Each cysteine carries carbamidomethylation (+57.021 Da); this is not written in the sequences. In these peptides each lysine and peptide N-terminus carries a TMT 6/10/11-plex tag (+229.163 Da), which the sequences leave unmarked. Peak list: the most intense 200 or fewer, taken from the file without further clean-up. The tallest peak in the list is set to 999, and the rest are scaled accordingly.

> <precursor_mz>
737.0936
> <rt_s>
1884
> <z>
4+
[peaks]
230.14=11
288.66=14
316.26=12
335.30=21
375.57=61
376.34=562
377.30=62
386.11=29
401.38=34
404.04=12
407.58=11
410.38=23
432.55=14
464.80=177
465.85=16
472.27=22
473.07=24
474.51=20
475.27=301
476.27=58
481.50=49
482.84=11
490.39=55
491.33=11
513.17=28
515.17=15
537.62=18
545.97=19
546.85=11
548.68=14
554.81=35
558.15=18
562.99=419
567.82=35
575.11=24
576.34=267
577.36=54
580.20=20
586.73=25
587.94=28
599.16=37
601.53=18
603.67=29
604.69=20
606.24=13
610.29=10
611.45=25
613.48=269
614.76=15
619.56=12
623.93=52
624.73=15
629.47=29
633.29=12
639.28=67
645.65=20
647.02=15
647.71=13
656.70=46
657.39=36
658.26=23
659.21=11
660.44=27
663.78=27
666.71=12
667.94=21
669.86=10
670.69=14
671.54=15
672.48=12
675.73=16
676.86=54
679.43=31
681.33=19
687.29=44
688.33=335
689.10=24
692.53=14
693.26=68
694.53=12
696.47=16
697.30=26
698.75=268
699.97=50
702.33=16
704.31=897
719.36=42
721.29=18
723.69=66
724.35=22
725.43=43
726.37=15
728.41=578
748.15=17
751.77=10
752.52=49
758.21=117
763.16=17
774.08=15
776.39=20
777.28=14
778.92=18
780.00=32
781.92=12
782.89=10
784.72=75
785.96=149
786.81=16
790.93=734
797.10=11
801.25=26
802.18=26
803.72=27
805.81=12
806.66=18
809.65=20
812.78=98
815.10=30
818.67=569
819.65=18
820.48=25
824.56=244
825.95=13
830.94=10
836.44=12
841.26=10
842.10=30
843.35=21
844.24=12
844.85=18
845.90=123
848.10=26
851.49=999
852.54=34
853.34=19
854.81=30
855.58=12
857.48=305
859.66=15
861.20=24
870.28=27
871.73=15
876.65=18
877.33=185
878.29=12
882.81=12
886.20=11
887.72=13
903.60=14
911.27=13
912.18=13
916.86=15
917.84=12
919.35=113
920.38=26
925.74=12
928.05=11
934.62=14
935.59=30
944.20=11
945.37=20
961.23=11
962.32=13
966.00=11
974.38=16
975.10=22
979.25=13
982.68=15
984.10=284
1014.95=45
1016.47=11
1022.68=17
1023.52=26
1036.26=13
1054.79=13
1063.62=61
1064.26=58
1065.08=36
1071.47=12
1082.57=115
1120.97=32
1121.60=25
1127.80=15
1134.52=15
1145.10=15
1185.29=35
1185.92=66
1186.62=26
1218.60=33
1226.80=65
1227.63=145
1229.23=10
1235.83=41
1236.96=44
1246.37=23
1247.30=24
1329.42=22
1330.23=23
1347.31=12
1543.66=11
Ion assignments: 376.34 y_1, 475.27 y_2, 576.34 y_3, 386.11 b_1, 464.80 b_6 2+, 562.99 b_8 2+, 613.48 b_9 2+, 854.81 b_13 2+, 919.35 b_14 2+, 984.10 b_15 2+, 1120.97 b_17 2+, 688.33 y_4-NH3, 845.90 b_13-H2O 2+, 1014.95 b_16-H3PO4 2+, 377.30 y_1 iso1, 476.27 y_2 iso1, 577.36 y_3 iso1
Top candidate: RPTETNPVTSNS(ph)DEECNETVK
Probability: 80%
Competing matches: RPTETNPVTS(ph)NSDEECNETVK (15%)
Same sequence; the site is what is uncertain.
Measured neutral mass: 2944.345 Da

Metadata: The sample was prepared from Homo sapiens. Protease: trypsin. Peptides were fragmented with CID and the spectra were recorded on Orbitrap Fusion Lumos. The fragment scans are low resolution (about ±0.5 m/z).